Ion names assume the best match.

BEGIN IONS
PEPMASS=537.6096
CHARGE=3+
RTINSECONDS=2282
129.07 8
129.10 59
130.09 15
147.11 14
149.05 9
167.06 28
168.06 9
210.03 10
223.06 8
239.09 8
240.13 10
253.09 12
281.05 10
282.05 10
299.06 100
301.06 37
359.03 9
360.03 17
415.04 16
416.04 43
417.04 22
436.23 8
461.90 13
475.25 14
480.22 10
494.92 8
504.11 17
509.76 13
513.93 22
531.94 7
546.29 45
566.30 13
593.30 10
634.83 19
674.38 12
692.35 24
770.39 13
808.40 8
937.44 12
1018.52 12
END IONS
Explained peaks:
- 147.11: y1 +K
- 475.25: y4 +AQE
- 546.29: y5 +A
- 674.38: y6 +K
- 1018.52: y9 +TNE
- 509.76: y9^2
- 566.30: y10^2 +I
- 634.83: y11^2 +H
- 692.35: y12^2 +D
- 461.90: y12^3
- 770.39: y14^2 +GV
- 513.93: y14^3
- 129.07: b2 +AG
- 480.22: b5 +VDH
- 593.30: b6 +I
- 808.40: b8 +TN
- 937.44: b9 +E
- 129.10: y1-H2O
- 130.09: y1-NH3
- 531.94: precursor-NH3^3
Proposed peptides:
1. AGVDHITNEKAAQEK	0.99
Molecular formula: C67H111N21O25; Theoretical neutral mass: 1609.8060 Da; Explained intensity: 47%; Bonds covered: 11 of 14; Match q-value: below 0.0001; Measured neutral mass: 1609.807 Da; Residues whose order the peaks leave open: T7-N8, A12-E14

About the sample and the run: Sample species: Drosophila melanogaster. Conditions of this sample: material: whole larvae lysate; extract: anti-Myc immunoprecipitation. Digestion protease: trypsin. The mass spectrometer used for acquisition was Q Exactive.